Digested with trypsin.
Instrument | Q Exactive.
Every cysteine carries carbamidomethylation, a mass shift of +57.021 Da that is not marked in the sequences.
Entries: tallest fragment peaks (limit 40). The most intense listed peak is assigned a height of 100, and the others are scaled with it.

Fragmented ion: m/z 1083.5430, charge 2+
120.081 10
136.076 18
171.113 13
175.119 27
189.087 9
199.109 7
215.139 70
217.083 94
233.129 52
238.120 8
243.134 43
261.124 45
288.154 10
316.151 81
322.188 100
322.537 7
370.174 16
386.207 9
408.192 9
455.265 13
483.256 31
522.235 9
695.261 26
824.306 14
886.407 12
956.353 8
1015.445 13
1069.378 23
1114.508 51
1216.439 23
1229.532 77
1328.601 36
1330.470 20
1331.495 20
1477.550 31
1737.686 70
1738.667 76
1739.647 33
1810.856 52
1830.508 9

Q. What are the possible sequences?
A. ELIPTGNLVDVENTAYDFR [very high, 99%]

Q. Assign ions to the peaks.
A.
m/z 322.188: y2+
m/z 1229.532: y10+
m/z 215.139: a2+
m/z 1810.856: y16+
m/z 1114.508: y9+
m/z 243.134: b2+
m/z 1328.601: y11+
m/z 483.256: internal PTGNL
m/z 175.119: y1+
m/z 136.076: imm Y
m/z 370.174: internal PTGN
m/z 1015.445: y8+
m/z 886.407: y7+
m/z 120.081: imm F

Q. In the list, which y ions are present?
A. y1, y2, y7, y8, y9, y10, y11 and y16.